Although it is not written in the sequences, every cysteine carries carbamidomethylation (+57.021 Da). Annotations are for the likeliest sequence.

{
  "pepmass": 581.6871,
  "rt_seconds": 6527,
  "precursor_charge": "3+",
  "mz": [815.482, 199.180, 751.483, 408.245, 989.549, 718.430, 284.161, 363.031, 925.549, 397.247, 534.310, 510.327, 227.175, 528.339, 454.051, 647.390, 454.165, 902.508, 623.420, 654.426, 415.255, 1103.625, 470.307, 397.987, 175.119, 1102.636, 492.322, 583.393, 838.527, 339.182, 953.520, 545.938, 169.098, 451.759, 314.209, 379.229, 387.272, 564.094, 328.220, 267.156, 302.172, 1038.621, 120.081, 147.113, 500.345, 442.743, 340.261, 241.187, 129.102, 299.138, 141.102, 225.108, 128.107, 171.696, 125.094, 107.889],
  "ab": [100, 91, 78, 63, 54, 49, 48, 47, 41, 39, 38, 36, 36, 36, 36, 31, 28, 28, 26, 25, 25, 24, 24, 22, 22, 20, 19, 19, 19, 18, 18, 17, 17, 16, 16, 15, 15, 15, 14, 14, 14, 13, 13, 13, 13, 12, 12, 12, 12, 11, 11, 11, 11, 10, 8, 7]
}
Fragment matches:
141.102 internal-PA-CO
169.098 internal-PA
175.119 y1
199.180 a2
227.175 b2
284.161 internal-LST-H2O
302.172 internal-LST
314.209 b3
340.261 internal-ILL
387.272 y3
397.247 b4-H2O
408.245 y7^2+
415.255 b4
451.759 y8^2+
470.307 y4-CH4SO
500.345 a5
510.327 b5-H2O
528.339 b5
534.310 y4
583.393 y5-CH4SO
623.420 b6-H2O
647.390 y5
654.426 y6-CH4SO
718.430 y6
751.483 y7-CH4SO
815.482 y7
902.508 y8
925.549 y9-CH4SO
989.549 y9
1102.636 y10
Sequences that fit:
1. LLSTILLSSPAIM(ox)LVR | 99%
Mods: oxidation on M13
Formula: C79H143N19O22S
Calculated monoisotopic mass: 1742.0376 Da
Explained intensity: 70%
Bond coverage: 13 of 15
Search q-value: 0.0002
Order not shown by the fragments: L14-V15

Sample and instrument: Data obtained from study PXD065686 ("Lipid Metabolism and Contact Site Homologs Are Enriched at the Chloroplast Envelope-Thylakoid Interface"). This one is from Lathyrus oleraceus. Recorded for this sample: material: chloroplast membrane fraction; extract: sucrose gradient membrane fraction, in-gel tryptic digest. The proteins were cleaved with trypsin. Measured on Orbitrap Eclipse.